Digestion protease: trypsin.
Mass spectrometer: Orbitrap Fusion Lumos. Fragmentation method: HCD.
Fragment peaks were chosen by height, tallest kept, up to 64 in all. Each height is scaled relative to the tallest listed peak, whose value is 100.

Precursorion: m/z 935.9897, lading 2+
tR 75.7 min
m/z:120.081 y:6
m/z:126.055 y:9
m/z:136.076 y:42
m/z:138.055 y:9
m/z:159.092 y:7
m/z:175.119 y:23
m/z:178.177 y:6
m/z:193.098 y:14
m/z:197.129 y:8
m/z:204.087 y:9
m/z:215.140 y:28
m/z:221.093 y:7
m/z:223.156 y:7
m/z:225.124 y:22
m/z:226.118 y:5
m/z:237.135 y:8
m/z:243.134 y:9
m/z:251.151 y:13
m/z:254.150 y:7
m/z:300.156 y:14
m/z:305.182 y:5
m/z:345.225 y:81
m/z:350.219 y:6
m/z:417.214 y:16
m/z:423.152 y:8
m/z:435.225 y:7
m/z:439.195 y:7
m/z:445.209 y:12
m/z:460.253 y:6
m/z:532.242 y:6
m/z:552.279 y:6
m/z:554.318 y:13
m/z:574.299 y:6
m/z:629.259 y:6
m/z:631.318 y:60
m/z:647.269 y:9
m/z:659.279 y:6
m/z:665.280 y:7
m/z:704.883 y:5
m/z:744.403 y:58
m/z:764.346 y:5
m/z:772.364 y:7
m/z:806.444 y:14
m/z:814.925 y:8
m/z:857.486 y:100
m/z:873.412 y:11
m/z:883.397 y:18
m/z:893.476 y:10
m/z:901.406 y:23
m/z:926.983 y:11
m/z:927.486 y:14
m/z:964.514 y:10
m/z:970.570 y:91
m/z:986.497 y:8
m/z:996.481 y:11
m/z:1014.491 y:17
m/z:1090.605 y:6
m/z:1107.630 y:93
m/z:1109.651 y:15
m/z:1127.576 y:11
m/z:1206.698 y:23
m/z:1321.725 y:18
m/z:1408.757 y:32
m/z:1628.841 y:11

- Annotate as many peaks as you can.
  * 136.076 = imm Y
* 175.119 = y1
* 193.098 = internal GY-CO
* 215.140 = a2
* 221.093 = internal GY
* 223.156 = internal HL-CO
* 225.124 = b2-H2O
* 237.135 = internal VH
* 243.134 = b2
* 251.151 = internal HL
* 300.156 = b3
* 345.225 = y3
* 350.219 = internal VHL
* 423.152 = internal GYSD
* 439.195 = internal SDVH
* 445.209 = b4-H2O
* 460.253 = y4
* 532.242 = b5-H2O
* 554.318 = y10^2
* 574.299 = y5
* 631.318 = y6
* 647.269 = b6-H2O
* 665.280 = b6
* 704.883 = y13^2
* 744.403 = y7
* 764.346 = b7
* 814.925 = y15^2
* 857.486 = y8
* 873.412 = a8
* 883.397 = b8-H2O
* 901.406 = b8
* 926.983 = precursor-H2O^2
* 927.486 = precursor-H2O^2+i
* 970.570 = y9
* 986.497 = a9
* 996.481 = b9-H2O
* 1014.491 = b9
* 1090.605 = y10-NH3
* 1107.630 = y10
* 1127.576 = b10
* 1206.698 = y11
* 1321.725 = y12
* 1408.757 = y13
* 1628.841 = y15

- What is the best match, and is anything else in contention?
  ELGYSDVHLLLGNDGLR 0.99

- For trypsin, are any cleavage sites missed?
  Missed cleavages: none.

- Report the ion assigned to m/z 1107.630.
  Ion: y10. m/z: 1107.630. Corresponds to the last 10 residues (HLLLGNDGLR), charge 1+.